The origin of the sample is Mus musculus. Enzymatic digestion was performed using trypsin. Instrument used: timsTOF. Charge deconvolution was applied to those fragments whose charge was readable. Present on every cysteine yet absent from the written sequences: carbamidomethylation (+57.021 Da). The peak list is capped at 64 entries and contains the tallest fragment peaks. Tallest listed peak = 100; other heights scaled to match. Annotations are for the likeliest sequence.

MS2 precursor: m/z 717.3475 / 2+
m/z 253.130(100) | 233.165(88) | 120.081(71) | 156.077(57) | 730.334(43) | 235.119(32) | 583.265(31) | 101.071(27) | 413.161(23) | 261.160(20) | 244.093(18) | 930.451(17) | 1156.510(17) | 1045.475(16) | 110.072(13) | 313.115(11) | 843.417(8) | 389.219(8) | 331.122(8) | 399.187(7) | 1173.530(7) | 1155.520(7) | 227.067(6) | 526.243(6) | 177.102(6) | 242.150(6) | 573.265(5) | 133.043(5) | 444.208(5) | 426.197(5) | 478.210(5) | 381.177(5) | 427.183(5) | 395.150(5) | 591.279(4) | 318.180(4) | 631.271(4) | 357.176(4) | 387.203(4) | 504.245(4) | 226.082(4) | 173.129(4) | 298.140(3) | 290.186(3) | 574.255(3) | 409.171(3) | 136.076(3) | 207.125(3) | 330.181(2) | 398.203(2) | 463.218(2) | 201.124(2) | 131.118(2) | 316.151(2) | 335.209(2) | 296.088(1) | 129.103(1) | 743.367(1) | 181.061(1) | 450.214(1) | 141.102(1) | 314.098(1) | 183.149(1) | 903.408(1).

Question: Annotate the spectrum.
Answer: y(1) +H (156.077), y(2) +P (253.130), y(3) +C (413.161), y(4) +L (526.243), y(5) +G (583.265), y(6) +F (730.334), y(7) +I (843.417), y(8) +S (930.451), y(9) +D (1045.475), y(10) +Q (1173.530), b(2) +FI (261.160), b(3) +Q (389.219), b(4) +D (504.245), b(5) +S (591.279), y(2)-H2O (235.119), y(3)-H2O (395.150), y(10)-H2O (1155.520), y(10)-NH3 (1156.510), b(5)-H2O (573.265), b(5)-NH3 (574.255), a(2) (233.165), SI-CO internal (173.129), SI internal (201.124), IQ internal (242.150), QD internal (244.093), DSI-H2O internal (298.140), DSI internal (316.151), IFG internal (318.180), IQD internal (357.176), IQDS internal (444.208), DSIF internal (463.218), FGLC internal (478.210), Imm-Q (101.071), Imm-H (110.072), Imm-F (120.081), Imm-C(cam) (133.043)

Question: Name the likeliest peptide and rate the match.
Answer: {"FIQDSIFGLCPH": 0.99}

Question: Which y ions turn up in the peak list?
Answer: y1, y2, y3, y4, y5, y6, y7, y8, y9 and y10.

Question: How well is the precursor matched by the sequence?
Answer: The calculated value is m/z 717.3477, and the resulting error is -0.3 ppm.

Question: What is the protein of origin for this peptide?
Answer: Protein disulfide-isomerase A3 (Pdia3, P27773), residues 235 to 246.